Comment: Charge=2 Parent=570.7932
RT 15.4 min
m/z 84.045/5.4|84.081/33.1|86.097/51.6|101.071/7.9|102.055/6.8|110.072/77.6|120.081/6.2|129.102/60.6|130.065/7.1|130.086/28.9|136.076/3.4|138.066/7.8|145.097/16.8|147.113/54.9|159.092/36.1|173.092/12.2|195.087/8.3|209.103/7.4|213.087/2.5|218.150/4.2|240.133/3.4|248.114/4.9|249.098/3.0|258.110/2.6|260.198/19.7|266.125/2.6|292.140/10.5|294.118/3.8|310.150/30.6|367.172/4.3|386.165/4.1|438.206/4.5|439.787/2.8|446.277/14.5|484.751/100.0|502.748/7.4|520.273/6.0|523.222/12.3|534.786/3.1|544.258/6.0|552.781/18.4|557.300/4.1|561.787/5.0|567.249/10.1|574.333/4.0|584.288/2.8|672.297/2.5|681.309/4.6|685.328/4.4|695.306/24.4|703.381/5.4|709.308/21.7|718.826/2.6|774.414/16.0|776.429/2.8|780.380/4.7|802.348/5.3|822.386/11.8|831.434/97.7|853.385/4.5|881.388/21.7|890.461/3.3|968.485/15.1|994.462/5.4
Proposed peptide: TAHGAEQWLK
Confidence in the match: confident
Modified residues: none
Elemental formula: C51H77N15O15
Theoretical neutral mass: 1139.5724 Da
Precursor mass error: -0.4 ppm
Matched intensity: 83%
Source protein: Glucose-methanol-choline oxidoreductase N-terminal domain-containing protein (SMACR_06860, A0A8S8Z9Q7)
Position in protein: 184-193
Measured neutral mass: 1139.572 Da
Order not fixed by the main ion series: none
Labelled peaks: 84.045 is E-H2O immonium, 84.081 is K-NH3 immonium, 86.097 is L/I immonium, 101.071 is Q immonium, 102.055 is E immonium, 110.072 is H immonium, 129.102 is y1-H2O, 130.086 is y1-NH3, 145.097 is a2, 147.113 is y1, 159.092 is W immonium, 173.092 is b2, 195.087 is internal HG, 209.103 is internal AH, 258.110 is internal EQ, 260.198 is y2, 266.125 is internal AHG, 292.140 is b3-H2O, 310.150 is b3, 367.172 is b4, 386.165 is internal GAEQ, 438.206 is b5, 446.277 is y3, 484.751 is y8++, 520.273 is y9++, 557.300 is y4-NH3, 561.787 is precursor-H2O++, 567.249 is b6, 574.333 is y4, 695.306 is b7, 703.381 is y5, 774.414 is y6, 831.434 is y7, 881.388 is b8, 968.485 is y8, 994.462 is b9

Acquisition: The biological source of the sample is Sordaria macrospora. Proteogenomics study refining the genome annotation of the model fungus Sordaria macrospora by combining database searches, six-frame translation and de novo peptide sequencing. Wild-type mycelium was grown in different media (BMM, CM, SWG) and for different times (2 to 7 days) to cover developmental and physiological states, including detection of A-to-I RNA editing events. The sample: strain: R19027 (wild type); genotype: wild type; genome: PRJNA391581; material: mycelium; time: 7 days; medium: BMM liquid medium; method: trypsin digestion, pH 8. The digest was prepared with trypsin.